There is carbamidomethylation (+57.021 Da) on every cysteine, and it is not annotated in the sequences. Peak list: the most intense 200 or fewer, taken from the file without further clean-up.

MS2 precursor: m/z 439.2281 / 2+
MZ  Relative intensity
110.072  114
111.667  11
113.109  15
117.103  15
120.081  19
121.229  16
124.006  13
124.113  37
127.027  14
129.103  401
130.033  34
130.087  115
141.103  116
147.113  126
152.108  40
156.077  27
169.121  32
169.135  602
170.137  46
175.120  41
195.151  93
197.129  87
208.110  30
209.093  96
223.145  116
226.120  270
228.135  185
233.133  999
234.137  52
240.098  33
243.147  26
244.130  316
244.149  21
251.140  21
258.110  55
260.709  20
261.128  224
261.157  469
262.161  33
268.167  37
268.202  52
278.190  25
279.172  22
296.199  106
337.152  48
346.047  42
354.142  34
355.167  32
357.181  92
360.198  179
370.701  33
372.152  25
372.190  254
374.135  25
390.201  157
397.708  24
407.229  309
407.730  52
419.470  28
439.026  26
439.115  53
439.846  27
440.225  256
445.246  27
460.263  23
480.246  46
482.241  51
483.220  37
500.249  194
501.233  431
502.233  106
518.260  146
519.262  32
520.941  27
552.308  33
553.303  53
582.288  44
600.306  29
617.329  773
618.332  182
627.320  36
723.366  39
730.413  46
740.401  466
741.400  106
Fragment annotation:
129.103  y1-H2O
130.087  y1-NH3
147.113  y1
197.129  b2-CH4SO
228.135  int(VQ)
233.133  a2
234.137  a2 iso1
240.098  int(QE-H2O)
243.147  y2-H2O
244.130  y2-NH3
258.110  int(QE)
261.128  b2
261.157  y2
262.161  y2 iso1
296.199  b3-CH4SO
354.142  int(QEN-H2O)
357.181  int(VQE)
360.198  b3
372.152  int(QEN)
372.190  y3-H2O
390.201  y3
407.229  p-CH4SO++
407.730  p-CH4SO++ iso1
500.249  y4-H2O
501.233  y4-NH3
502.233  y4-NH3 iso1
518.260  y4
519.262  y4 iso1
553.303  b5-CH4SO
600.306  y5-NH3
617.329  y5
618.332  y5 iso1
730.413  y6
Best match: M[Oxidation]IVQENK
P(correct): 99%
PTMs: oxidation on M1; Chemical formula: C36H64N10O13S; Calculated monoisotopic mass: 876.4375 Da; Precursor error: +4.7 ppm; Source protein: Armadillo repeat-containing protein 6 (ARMC6, Q6NXE6); Position in protein: 268-274; Measured neutral mass: 876.442 Da; Order not fixed by the main ion series: none

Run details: The biological source of the sample is Homo sapiens. The proteins had been digested by trypsin. The fragmentation method was HCD.